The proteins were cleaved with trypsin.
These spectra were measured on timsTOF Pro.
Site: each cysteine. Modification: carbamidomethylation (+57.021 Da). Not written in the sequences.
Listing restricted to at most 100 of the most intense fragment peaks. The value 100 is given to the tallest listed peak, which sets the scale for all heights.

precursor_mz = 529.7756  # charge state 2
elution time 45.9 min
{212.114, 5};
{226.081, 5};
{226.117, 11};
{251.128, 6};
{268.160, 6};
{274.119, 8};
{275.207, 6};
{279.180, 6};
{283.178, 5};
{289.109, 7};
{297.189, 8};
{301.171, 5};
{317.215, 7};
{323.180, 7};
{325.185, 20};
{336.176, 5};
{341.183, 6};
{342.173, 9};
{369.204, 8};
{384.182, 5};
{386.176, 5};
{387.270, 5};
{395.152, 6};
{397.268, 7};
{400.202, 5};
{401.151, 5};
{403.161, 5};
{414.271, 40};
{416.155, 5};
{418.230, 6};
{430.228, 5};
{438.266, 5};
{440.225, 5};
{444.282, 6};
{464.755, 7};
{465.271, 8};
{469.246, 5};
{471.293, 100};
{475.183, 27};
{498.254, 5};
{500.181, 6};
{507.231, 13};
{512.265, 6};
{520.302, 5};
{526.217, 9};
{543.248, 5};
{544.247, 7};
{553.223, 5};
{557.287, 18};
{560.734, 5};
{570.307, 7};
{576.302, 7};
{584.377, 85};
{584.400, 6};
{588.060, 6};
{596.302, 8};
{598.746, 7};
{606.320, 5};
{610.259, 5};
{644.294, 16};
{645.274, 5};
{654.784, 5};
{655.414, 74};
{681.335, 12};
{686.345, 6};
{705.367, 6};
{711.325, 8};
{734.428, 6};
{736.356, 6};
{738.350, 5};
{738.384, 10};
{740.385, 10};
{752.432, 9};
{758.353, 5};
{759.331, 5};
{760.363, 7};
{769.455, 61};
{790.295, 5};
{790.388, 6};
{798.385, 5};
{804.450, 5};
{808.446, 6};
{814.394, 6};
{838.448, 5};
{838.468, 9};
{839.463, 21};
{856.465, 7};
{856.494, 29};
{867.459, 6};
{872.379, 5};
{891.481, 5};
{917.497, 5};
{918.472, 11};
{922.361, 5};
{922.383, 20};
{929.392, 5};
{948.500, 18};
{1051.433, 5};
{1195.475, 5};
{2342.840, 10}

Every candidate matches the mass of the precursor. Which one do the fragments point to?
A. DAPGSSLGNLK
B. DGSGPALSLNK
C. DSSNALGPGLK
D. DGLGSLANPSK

DSSNALGPGLK, listed as C. Ion matches (b and y): 0 for A, 1 for B, 9 for C and 0 for D.

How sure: very high
Explained peaks: 317.215 = y3 | 325.185 = internal LGPG | 414.271 = y4 | 471.293 = y5 | 475.183 = b5 | 584.377 = y6 | 645.274 = b7 | 655.414 = y7 | 752.432 = y8-NH3 | 769.455 = y8 | 838.468 = y9-H2O | 839.463 = y9-NH3 | 856.494 = y9